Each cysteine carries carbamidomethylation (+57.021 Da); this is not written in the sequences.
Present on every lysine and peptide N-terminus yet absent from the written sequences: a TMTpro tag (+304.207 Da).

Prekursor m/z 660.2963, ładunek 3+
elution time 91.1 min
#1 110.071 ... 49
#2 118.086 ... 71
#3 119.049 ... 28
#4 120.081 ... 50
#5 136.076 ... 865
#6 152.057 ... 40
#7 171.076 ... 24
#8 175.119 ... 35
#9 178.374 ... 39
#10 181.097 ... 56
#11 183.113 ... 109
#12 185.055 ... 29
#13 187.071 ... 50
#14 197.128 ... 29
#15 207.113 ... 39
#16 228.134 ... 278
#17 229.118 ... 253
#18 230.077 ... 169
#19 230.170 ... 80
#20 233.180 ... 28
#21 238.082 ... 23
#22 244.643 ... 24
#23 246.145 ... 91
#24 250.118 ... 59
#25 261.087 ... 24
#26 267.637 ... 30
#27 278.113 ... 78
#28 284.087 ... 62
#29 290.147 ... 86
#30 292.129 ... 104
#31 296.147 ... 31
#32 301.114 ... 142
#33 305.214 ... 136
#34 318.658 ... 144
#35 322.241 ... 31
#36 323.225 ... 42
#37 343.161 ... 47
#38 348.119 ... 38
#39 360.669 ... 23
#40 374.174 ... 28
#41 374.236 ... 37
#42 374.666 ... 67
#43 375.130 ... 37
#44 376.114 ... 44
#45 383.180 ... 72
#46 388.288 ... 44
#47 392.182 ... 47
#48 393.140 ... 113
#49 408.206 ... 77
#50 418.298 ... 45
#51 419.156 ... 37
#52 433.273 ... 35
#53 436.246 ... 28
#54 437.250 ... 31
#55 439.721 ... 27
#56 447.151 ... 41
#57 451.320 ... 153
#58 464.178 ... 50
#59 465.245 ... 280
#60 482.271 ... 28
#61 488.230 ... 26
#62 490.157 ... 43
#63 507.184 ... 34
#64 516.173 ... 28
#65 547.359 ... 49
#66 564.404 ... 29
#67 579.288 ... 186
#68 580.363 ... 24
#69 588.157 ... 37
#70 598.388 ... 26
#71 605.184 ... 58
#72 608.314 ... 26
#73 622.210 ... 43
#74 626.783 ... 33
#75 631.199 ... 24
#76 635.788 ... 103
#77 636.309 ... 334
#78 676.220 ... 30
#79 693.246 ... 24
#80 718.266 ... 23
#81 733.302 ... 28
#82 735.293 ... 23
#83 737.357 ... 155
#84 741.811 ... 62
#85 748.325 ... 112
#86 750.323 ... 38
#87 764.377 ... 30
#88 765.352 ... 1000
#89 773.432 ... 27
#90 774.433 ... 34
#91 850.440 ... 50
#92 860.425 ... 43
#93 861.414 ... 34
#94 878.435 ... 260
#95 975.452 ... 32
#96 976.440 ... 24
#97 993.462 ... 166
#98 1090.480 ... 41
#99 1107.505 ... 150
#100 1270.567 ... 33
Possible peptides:
  CNGEIDNYNDAYQV (99%)
PTMs: only the fixed ones; Calculated mass: 1977.8699 Da; Mass error: -1.4 ppm; Matched intensity: 66%; Bonds covered: 10 of 13; Cleavage: one end was not made by the enzyme
Explained peaks: 118.086: y1 | 136.076: imm(Y) | 187.071: internal GE | 228.134: y2-18 | 229.118: y2-17 | 230.077: internal DN | 246.145: y2 | 250.118: internal NY-28 | 278.113: internal NY | 292.129: internal YQ | 301.114: internal NGE | 305.214: whole tag | 343.161: internal IDN | 392.182: y3-17 | 393.140: internal DNY | 437.250: a1 | 464.178: internal YNDA | 465.245: b1 | 507.184: internal DNYN | 579.288: b2 | 608.314: a3 | 636.309: b3 | 737.357: a4 | 748.325: b4-17 | 765.352: b4 | 850.440: a5 | 860.425: b5-18 | 861.414: b5-17 | 878.435: b5 | 975.452: b6-18 | 976.440: b6-17 | 993.462: b6 | 1090.480: b7-17 | 1107.505: b7 | 1270.567: b8

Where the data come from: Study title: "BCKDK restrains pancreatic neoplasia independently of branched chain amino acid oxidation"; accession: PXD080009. The sample was obtained from Mus musculus. Conditions of this sample: material: pancreas tissue; extract: phosphopeptide enrichment (Fe-NTA). The protease here was trypsin. Acquisition details: instrument Orbitrap Fusion Lumos, fragmentation HCD.